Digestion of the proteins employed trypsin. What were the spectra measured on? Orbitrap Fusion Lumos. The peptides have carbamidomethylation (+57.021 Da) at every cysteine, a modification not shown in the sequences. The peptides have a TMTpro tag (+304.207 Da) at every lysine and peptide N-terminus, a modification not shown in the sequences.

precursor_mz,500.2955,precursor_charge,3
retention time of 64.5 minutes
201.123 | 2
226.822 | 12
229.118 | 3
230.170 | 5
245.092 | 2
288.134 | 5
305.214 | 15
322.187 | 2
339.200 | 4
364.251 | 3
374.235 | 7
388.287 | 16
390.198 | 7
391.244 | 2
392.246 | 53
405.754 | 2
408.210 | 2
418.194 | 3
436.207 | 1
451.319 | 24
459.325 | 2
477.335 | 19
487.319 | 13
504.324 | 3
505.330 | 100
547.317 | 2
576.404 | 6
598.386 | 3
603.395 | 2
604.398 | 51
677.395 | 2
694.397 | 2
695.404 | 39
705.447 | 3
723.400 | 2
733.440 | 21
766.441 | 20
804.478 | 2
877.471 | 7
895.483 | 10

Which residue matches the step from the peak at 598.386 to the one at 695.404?
Gap 97.018: asparagine (N) with ammonia loss, residue mass 97.016.

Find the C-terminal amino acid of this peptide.
Lysine, i.e. K.

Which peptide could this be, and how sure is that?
{"SIVEAN(-nh3)FK": 0.90}

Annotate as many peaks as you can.
505.330: b2
392.246: b1
604.398: b3
695.404: y3
451.319: y1
733.440: b4
766.441: y4
477.335: a2
305.214: whole tag
487.319: b2-H2O
895.483: y5
877.471: y5-H2O
576.404: a3
705.447: a4
364.251: a1
598.386: y2
229.118: int. VE
245.092: int. N(-nh3)F
677.395: y3-H2O
804.478: b5
201.123: int. VE-CO

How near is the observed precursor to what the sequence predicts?
The error is -2.8 ppm relative to the theoretical m/z of 500.2969.